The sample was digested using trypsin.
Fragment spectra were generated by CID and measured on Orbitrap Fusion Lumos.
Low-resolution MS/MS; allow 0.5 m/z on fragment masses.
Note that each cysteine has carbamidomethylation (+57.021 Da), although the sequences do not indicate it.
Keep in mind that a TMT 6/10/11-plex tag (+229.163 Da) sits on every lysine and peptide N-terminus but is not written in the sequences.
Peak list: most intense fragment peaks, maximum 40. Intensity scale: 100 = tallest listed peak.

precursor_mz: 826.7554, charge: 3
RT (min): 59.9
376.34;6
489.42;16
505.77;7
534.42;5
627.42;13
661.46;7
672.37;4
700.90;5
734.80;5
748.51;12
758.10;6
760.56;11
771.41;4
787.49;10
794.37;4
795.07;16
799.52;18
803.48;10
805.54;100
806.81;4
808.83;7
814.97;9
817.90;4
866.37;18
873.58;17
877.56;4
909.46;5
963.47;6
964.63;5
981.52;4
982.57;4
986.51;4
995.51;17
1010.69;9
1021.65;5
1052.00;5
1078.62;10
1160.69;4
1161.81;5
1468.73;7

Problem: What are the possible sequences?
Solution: ALTSSALHGGEM(+15.99)GGSESGDLK (prob. 99%)

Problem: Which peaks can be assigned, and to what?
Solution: {"y1 +K": 376.34, "y2 +L": 489.42, "y4 +GD": 661.46, "y5 +S": 748.51, "y6 +E": 877.56, "y8 +GS": 1021.65, "y9 +G": 1078.62, "y13": 1468.73, "y13++": 734.80, "y14++ +H": 803.48, "b6": 760.56, "b7 +L": 873.58, "b8 +H": 1010.69, "b8++": 505.77, "b9++ +G": 534.42, "b11++ +GE": 627.42, "b12++ +M(+15.99)": 700.90, "b14++ +GG": 758.10, "b16++ +SE": 866.37, "b17++ +S": 909.46, "b19++ +GD": 995.51, "b20++ +L": 1052.00, "b19-H2O++": 986.51}

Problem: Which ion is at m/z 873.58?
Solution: The peak at m/z 873.58 is assigned to b7, which represents the first 7 residues (ALTSSAL), charge 1+.

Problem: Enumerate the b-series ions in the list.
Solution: b6, b7, b8, b9, b11, b12, b14, b16, b17, b19 and b20.

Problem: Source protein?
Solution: KAT8 regulatory NSL complex subunit 1 (KANSL1, Q7Z3B3), residues 182 to 202.

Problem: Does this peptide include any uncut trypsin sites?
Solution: Zero missed sites.